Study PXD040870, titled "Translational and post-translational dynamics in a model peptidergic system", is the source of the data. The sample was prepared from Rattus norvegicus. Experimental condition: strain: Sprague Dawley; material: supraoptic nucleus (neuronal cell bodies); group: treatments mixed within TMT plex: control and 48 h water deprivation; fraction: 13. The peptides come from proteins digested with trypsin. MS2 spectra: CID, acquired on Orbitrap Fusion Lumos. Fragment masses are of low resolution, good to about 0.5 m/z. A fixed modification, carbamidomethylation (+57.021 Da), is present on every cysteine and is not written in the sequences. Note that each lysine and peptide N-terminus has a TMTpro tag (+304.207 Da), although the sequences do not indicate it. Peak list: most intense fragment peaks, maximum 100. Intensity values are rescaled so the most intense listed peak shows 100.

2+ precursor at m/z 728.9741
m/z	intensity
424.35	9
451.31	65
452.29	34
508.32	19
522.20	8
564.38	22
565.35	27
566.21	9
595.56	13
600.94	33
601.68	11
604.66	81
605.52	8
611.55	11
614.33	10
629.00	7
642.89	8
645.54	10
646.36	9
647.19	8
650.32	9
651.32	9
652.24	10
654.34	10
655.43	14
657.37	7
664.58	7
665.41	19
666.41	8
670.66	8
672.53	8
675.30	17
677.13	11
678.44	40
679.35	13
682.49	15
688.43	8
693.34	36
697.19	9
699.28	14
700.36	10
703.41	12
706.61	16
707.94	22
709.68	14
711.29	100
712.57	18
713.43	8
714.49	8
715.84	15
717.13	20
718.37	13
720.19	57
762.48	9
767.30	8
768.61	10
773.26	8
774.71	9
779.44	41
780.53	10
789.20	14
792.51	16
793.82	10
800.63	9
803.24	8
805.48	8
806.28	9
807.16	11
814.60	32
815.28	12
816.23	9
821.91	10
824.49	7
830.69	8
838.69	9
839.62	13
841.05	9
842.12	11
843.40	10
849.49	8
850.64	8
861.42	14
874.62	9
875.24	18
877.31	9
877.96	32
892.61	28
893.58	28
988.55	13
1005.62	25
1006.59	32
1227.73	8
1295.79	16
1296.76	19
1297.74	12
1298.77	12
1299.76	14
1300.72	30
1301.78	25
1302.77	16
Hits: {"FLINTIK": 0.50, "FLINTLK": 0.50}
Neutral mass: 1455.934 Da
Peak identities (top candidate):
a1	424.35
y1	451.31
y2	564.38
b2	565.35
b2 isotope	566.21
y3	665.41
y3 isotope	666.41
b3	678.44
b3 isotope	679.35
parent-H2O(2+)	720.19
y4-NH3	762.48
y4	779.44
y4 isotope	780.53
b4	792.51
y5	892.61
b5	893.58
b6-H2O	988.55
y6	1005.62
b6	1006.59